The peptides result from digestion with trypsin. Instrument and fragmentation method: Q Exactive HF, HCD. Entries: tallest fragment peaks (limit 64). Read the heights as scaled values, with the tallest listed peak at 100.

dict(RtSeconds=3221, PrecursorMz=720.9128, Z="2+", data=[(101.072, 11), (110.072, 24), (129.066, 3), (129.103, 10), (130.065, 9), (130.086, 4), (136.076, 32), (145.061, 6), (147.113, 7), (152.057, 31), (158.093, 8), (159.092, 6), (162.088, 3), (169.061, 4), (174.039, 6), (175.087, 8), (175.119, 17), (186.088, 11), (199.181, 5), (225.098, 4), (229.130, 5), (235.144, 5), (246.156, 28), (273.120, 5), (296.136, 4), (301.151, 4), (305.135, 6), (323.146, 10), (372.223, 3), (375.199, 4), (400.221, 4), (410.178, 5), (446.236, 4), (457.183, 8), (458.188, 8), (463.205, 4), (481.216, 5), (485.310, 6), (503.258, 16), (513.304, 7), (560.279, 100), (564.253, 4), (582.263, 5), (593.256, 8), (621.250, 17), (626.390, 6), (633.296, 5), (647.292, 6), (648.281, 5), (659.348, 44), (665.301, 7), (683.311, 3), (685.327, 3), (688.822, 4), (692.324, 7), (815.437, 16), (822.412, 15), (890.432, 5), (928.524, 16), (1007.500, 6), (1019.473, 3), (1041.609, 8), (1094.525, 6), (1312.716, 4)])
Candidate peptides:
* KGDVIVGANQQAIK (prob. 90%)
Modified residues: none | Molecular formula: C62H109N19O20 | Error: +1.0 ppm | Measured neutral mass: 1439.811 Da | Order not fixed by the main ion series: G2-D3, V6-I13
Ion assignments: 147.113 (y1 +K); 928.524 (y9); 1041.609 (y10 +I); 1312.716 (y13 +GDV); 301.151 (b3 +KGD); 400.221 (b4 +V); 513.304 (b5 +I); 129.103 (y1-H2O); 130.086 (y1-NH3); 372.223 (a4); 485.310 (a5); 101.072 (Imm-Q)